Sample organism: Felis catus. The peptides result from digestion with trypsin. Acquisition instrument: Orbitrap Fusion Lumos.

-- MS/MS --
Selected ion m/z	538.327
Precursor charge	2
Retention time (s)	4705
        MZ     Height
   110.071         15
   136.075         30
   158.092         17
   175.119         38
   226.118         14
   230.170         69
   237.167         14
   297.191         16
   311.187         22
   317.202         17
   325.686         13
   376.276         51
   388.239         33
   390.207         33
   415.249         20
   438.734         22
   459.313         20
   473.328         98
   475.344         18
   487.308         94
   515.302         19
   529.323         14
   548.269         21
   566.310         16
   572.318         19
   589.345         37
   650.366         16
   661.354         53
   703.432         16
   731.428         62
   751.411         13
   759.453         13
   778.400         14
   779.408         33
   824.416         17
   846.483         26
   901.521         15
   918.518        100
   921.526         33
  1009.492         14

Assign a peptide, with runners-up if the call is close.
* [TMT6plex]-SAVPFLGR (98%)

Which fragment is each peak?
y1 175.119, y5 589.345, y7 759.453, b1 317.202, b2 388.239, b3 487.308, b5 731.428, y1-NH3 158.092, y5-NH3 572.318, a3 459.313, a5 703.432, precursor-H2O++ 529.323, intact tag 230.170

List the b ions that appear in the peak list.
b1, b2, b3 and b5.